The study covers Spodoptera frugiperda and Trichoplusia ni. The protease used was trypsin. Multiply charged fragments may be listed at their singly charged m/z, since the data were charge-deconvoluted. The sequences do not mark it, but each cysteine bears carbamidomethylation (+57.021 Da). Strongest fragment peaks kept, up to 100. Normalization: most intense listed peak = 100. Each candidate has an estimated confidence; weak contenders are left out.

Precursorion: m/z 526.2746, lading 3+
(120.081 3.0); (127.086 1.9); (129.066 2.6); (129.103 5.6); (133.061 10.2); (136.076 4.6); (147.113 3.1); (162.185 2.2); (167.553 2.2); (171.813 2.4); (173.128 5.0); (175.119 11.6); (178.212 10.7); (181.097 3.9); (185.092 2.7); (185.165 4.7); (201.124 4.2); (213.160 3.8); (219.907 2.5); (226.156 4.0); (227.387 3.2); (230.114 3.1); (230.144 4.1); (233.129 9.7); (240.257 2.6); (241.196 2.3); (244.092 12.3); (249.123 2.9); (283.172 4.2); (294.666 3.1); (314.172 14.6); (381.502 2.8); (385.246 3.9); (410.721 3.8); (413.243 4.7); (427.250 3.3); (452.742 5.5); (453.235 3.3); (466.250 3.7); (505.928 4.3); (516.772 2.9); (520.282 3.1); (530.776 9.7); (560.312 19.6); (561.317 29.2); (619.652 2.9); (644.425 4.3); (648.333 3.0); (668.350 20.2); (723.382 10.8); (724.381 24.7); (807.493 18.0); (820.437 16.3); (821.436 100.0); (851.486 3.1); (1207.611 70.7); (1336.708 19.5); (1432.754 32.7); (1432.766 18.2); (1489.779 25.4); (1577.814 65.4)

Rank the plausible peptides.
* SGPKFELTEEQRR | 0.99

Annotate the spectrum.
* 175.119 = y1
* 230.144 = y3(2+)
* 294.666 = y4(2+)
* 466.250 = y7(2+)
* 530.776 = y8(2+)
* 1207.611 = y9
* 668.350 = y10(2+)
* 1432.754 = y11
* 1489.779 = y12
* 120.081 = imm F